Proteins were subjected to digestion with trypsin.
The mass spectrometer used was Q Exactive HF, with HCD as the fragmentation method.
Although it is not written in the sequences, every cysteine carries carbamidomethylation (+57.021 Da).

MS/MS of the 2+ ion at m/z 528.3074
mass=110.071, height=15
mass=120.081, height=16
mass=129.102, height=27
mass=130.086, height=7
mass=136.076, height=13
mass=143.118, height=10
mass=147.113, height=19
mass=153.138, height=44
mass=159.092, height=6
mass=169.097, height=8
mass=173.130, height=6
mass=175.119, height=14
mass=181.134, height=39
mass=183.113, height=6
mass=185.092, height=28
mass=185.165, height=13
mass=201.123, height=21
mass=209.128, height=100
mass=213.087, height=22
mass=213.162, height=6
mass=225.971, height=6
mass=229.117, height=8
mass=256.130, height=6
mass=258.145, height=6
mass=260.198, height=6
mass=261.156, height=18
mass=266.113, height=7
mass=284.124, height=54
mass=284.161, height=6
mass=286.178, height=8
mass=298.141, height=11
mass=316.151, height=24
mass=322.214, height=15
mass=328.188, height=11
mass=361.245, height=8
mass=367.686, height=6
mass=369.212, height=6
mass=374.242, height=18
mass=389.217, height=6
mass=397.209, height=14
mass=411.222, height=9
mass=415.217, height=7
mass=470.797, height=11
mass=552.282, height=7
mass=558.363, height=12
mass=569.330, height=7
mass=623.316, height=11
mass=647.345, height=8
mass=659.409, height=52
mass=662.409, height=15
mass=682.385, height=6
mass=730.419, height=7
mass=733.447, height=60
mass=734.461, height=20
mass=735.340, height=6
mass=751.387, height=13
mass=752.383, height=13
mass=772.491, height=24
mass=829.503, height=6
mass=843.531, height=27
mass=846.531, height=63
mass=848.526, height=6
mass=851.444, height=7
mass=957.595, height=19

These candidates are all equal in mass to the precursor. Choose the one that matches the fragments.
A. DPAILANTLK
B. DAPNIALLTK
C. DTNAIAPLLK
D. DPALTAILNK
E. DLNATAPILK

Answer: D
Series b and y, matched ions: 10 for A, 5 for B, 3 for C, 12 for D and 4 for E.

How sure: 0.99
Assigned peaks: 129.102 (y1-H2O), 130.086 (y1-NH3), 147.113 (y1), 185.092 (a2), 213.087 (b2), 256.130 (a3), 261.156 (y2), 266.113 (b3-H2O), 284.124 (b3), 286.178 (internal ALT), 369.212 (a4), 374.242 (y3), 397.209 (b4), 470.797 (y9++), 558.363 (y5), 659.409 (y6), 682.385 (b7), 772.491 (y7), 843.531 (y8)
Looks chimeric with: EVSSVEVVQAYVDR, 3+, precursor 527.27. Ions: 175.119 (y1), 229.117 (b2), 316.151 (b3), 389.217 (y3), 552.282 (y4), 623.316 (y5)